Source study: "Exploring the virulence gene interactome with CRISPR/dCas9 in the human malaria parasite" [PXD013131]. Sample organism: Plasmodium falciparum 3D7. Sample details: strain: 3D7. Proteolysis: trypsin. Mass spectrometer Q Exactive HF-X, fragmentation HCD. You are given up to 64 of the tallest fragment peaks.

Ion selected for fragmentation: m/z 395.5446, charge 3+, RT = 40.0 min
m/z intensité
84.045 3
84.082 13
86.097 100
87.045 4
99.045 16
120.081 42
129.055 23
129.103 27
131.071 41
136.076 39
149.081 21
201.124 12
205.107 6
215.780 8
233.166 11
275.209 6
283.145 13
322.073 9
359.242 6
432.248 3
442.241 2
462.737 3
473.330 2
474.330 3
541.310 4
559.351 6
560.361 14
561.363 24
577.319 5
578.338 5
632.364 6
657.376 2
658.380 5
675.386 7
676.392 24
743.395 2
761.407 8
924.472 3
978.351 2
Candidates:
#1 IFYEDELKK (very high, 98%)
Mods: none
Calculated monoisotopic mass: 1183.6125 Da
Matched intensity: 50%
Bonds covered: 4 of 8
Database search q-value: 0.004
Protein: Pre-mRNA-splicing factor CLF1, putative (PF3D7_0403700, Q8I1Z2)
Species: Plasmodium falciparum
Observed mass: 1183.612 Da
Ions assigned: imm(E-H2O) at 84.045, imm(K-NH3) at 84.082, imm(L/I) at 86.097, imm(F) at 120.081, y_1-H2O at 129.103, imm(Y) at 136.076, a_2 at 233.166, y_2 at 275.209, y_7++ at 462.737, y_5 at 632.364, y_6-H2O at 743.395, y_6 at 761.407, y_7 at 924.472